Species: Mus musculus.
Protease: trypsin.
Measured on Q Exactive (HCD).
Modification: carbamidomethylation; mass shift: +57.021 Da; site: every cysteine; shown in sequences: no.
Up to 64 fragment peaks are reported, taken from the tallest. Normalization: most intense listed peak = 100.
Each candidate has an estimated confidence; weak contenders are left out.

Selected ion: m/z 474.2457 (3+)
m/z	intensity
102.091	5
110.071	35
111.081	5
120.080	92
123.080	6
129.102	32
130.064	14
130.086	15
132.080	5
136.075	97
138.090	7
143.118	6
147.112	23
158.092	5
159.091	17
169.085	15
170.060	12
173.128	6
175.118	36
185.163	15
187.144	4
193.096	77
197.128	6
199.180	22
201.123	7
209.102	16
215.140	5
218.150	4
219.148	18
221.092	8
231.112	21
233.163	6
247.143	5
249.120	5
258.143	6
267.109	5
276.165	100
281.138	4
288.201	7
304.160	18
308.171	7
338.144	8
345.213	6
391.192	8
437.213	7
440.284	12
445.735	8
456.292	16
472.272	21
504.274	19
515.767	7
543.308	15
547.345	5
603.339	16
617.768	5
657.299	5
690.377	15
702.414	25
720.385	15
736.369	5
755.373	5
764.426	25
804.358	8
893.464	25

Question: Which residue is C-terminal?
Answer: R (arginine).

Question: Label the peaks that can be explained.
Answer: 175.118 y(1), 276.165 y(2), 504.274 y(4), 764.426 y(6), 893.464 y(7), 221.092 b(2), 391.192 b(4), 657.299 b(6), 804.358 b(7), 515.767 b(9)^2, 158.092 y(1)-17, 193.096 a(2), 209.102 internal-AH, 267.109 internal-HE, 308.171 internal-VAH, 338.144 internal-AHE, 437.213 internal-VAHE, 110.071 H immonium, 120.080 F immonium, 136.075 Y immonium

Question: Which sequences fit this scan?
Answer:
* GYVAHEFILDTR: 0.99

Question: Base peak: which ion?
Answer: The annotation at m/z 276.165 is y(2), which stands for the last 2 residues (TR), charge 1+.

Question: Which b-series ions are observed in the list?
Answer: b2, b4, b6, b7 and b9.